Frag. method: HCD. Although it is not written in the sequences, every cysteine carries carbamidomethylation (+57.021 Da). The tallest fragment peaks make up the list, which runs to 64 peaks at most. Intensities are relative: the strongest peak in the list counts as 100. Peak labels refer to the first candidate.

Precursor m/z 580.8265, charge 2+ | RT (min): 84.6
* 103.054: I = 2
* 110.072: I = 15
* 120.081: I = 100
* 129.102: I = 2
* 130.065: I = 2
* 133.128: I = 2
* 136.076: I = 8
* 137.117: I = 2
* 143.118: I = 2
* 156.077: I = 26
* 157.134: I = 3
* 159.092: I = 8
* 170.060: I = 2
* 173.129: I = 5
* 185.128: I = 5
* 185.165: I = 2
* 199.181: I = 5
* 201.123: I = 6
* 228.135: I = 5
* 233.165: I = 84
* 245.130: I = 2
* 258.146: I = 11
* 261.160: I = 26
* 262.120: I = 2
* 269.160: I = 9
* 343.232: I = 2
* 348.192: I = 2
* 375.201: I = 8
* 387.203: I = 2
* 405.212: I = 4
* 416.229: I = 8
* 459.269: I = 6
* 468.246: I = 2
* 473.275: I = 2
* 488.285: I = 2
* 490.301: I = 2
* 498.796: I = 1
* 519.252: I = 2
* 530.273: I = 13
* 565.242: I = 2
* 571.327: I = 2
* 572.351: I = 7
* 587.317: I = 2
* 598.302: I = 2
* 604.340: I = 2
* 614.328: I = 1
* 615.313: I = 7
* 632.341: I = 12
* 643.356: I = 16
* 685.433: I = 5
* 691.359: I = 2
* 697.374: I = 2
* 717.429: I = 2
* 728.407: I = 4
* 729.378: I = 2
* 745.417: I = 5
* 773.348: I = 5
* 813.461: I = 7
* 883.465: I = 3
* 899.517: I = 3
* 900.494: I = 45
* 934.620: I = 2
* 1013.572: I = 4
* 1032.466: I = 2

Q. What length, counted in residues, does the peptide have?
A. It contains 10 residues.

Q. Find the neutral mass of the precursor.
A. 1159.638 Da, which is the difference m/z − 1.00728 multiplied by 2.

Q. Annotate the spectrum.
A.
- immonium H, 110.072
- immonium F, 120.081
- y1, 156.077
- internal LS-CO, 173.129
- internal LS, 201.123
- internal IN, 228.135
- a2, 233.165
- internal LSG, 258.146
- b2, 261.160
- internal NF, 262.120
- y2, 269.160
- b3, 348.192
- internal INF, 375.201
- b4-H2O, 387.203
- b4, 405.212
- y3, 416.229
- internal IINF, 488.285
- y4, 530.273
- y5, 643.356
- a7, 717.429
- b7, 745.417
- y7, 813.461
- y8-NH3, 883.465
- y8, 900.494
- y9, 1013.572

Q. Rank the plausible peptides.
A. FLSGIINFIH (confidence 99%)

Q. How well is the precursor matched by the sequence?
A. Theory gives m/z 580.8268; the error is then -0.5 ppm.

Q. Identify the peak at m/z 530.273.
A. Peak m/z 530.273 -> y4: the last 4 residues (NFIH), charge 1+.

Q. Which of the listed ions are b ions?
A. b2, b3, b4 and b7.